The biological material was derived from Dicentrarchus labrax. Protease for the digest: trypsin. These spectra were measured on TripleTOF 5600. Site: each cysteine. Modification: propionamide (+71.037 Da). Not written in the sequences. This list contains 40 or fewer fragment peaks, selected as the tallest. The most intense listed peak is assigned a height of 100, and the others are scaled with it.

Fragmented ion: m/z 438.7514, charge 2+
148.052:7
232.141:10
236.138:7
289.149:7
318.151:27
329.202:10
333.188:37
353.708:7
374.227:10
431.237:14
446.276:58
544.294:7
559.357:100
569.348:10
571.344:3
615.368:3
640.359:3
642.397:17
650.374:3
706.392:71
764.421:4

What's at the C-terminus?
R (arginine).

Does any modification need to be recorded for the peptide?
Yes - oxidation on M3.

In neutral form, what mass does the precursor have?
Using (m/z − 1.00728) × 2, the mass is 875.488 Da.

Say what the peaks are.
232.141 y2 +GR, 333.188 y3 +T, 446.276 y4 +I, 559.357 y5 +L, 706.392 y6 +M[+15.9949], 318.151 b3 +GLM[+15.9949], 431.237 b4 +L, 642.397 y6-CH4SO

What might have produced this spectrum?
  GLM[+15.9949]LITGR, probability 99%

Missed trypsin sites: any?
None were missed.